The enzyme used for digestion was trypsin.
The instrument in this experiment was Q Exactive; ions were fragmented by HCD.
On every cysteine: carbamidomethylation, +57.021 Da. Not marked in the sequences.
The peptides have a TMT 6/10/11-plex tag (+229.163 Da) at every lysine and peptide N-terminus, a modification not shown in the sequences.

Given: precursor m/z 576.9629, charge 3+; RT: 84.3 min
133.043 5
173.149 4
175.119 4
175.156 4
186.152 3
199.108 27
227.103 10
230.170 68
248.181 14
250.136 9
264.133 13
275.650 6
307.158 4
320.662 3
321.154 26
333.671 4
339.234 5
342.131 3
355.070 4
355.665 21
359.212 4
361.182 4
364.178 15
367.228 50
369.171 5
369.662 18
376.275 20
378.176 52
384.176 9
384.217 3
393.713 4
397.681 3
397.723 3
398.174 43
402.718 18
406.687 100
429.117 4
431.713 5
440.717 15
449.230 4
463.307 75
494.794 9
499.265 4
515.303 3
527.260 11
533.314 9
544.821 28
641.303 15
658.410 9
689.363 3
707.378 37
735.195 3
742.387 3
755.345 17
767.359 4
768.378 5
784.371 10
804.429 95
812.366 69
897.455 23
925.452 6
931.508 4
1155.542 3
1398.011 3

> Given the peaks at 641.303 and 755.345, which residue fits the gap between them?
With a residue mass of 114.043, asparagine (N) matches the gap of 114.042.

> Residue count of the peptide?
Number of residues: 11.

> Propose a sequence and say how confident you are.
HCNNGIPEDSK, 99%

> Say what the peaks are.
376.275 y1, 463.307 y2, 707.378 y4, 804.429 y5, 402.718 y5++, 367.228 b1, 527.260 b2, 264.133 b2++, 641.303 b3, 321.154 b3++, 755.345 b4, 378.176 b4++, 812.366 b5, 406.687 b5++, 925.452 b6, 689.363 y4-H2O, 393.713 y5-H2O++, 369.171 b4-H2O++, 369.662 b4-NH3++, 397.681 b5-H2O++, 398.174 b5-NH3++, 339.234 a1, 499.265 a2, 784.371 a5, 897.455 a6, 199.108 internal-PE-CO, 227.103 internal-PE, 342.131 internal-PED, 133.043 immonium C(cam), 230.170 cleaved tag

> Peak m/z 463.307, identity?
That's y2 at m/z 463.307, in other words the last 2 residues (SK), charge 1+.

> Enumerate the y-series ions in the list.
y1, y2, y4 and y5.

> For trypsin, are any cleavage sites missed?
Zero.